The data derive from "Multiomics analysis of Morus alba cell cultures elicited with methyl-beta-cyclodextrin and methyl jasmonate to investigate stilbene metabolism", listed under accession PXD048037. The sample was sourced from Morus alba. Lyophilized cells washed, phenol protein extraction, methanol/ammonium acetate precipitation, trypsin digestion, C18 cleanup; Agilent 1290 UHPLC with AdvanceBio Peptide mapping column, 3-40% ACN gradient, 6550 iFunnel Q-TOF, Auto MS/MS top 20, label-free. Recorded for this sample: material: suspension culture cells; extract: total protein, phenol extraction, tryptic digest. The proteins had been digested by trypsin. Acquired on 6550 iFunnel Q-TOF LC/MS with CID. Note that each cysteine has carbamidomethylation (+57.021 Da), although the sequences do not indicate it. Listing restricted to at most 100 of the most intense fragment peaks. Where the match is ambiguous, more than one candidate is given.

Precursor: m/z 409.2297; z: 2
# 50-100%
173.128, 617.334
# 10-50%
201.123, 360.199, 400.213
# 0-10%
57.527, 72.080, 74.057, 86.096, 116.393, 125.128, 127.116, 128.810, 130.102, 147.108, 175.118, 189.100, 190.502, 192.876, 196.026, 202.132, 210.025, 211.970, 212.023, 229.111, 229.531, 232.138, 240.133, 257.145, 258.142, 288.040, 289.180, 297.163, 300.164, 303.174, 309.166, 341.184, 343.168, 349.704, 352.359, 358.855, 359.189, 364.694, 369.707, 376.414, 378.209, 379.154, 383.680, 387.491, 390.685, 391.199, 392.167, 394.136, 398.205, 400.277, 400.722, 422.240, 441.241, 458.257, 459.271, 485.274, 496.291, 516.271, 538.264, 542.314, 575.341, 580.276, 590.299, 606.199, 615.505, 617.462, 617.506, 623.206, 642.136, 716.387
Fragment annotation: [(72.080, "immonium V"), (173.128, "a(2)"), (175.118, "y(1)"), (201.123, "b(2)"), (232.138, "y(2)"), (240.133, "b(3)-18"), (258.142, "b(3)"), (300.164, "y(7)-18^2"), (303.174, "y(3)"), (309.166, "y(7)^2"), (341.184, "b(4)-18"), (343.168, "y(4)-17"), (349.704, "y(8)-18^2"), (359.189, "b(4)"), (360.199, "y(4)"), (400.722, "parent-17^2"), (458.257, "b(5)"), (459.271, "y(5)"), (617.334, "y(7)"), (716.387, "y(8)")]
Ranked matches:
1. TVGTVGAGR [0.99]
Modifications: none | Formula: C33H60N12O12 | Calculated monoisotopic mass: 816.4454 Da | Explained intensity: 62% | Backbone bonds with an ion: 8 of 8 | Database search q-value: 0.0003 | Residues whose order the peaks leave open: none